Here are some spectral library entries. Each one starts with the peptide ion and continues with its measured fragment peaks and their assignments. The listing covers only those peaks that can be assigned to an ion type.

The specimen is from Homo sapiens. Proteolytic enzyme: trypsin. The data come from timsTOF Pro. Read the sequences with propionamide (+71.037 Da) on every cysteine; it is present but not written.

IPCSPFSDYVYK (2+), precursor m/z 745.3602
> 272.11 77 (int. PC)
> 310.18 129 (y2)
> 385.19 88 (b3)
> 409.24 47 (y3)
> 447.19 48 (int. PFSD)
> 472.22 114 (b4)
> 509.75 59 (y8 2+)
> 572.31 81 (y4)
> 688.82 999 (y11 2+)
> 736.85 48 (parent-NH3 2+)
> 737.36 50 (parent-NH3 2+ 13C)
> 774.37 45 (y6)
> 918.40 98 (b8)
> 1018.49 275 (y8)
> 1105.51 225 (y9)
> 1180.52 82 (b10)
> 1279.56 135 (y10)
Match confidence: near certain, 99%

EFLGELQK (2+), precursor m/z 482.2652
> 249.12 227 (a2)
> 258.15 107 (y2-NH3)
> 261.16 32 (int. FL)
> 275.17 80 (y2)
> 300.16 141 (int. LGE)
> 371.23 19 (y3-NH3)
> 372.20 82 (b3-H2O)
> 388.26 171 (y3)
> 413.24 72 (int. LGEL)
> 428.22 42 (int. GELQ)
> 429.22 61 (b4-H2O)
> 447.22 29 (b4)
> 499.29 54 (y4-H2O)
> 517.30 112 (y4)
> 556.31 40 (y5-H2O)
> 574.32 999 (y5)
> 670.38 111 (y6-NH3)
> 687.40 551 (y6)
> 834.47 71 (y7)
Match confidence: near certain, 99%